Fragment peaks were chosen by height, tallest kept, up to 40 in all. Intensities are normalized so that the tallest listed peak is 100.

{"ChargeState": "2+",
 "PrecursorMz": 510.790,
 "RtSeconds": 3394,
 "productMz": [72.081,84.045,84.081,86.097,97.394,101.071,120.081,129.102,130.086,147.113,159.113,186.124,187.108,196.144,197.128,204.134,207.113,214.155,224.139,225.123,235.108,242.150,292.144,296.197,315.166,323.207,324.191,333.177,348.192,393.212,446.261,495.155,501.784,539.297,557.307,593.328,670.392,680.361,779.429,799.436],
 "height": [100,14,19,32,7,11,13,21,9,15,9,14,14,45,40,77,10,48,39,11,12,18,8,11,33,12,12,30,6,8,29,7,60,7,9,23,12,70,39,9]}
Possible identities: {"QLVSFIEGK": "99%"}
Modifications: none
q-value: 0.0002
Protein: protein disulfide-isomerase (PLOB_00040313, A0ABN8PCJ7)
Protein positions: 117-125
Species: Porites lobata
Precursor neutral mass: 1019.565 Da
Residues the ladder does not order: Q1-L2
Ions assigned: 72.081: immonium V, 84.045: immonium E-H2O, 84.081: immonium K-NH3, 86.097: immonium L/I, 101.071: a1, 120.081: immonium F, 129.102: y1-H2O, 130.086: y1-NH3, 147.113: y1, 186.124: y2-H2O, 187.108: y2-NH3, 204.134: y2, 207.113: internal SF-CO, 214.155: a2, 224.139: b2-H2O, 225.123: b2-NH3, 235.108: internal SF, 242.150: b2, 315.166: y3-H2O, 323.207: b3-H2O, 324.191: b3-NH3, 333.177: y3, 348.192: internal SFI, 446.261: y4, 501.784: precursor-H2O^2+, 557.307: b5-H2O, 593.328: y5, 670.392: b6-H2O, 680.361: y6, 779.429: y7, 799.436: b7-H2O

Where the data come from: Sample from Porites lobata. The sample: material: coral fragment; extract: host S9 post-mitochondrial protein fraction, tryptic digest. The peptides result from digestion with trypsin. Fragmentation was carried out by HCD, with Q Exactive as the instrument.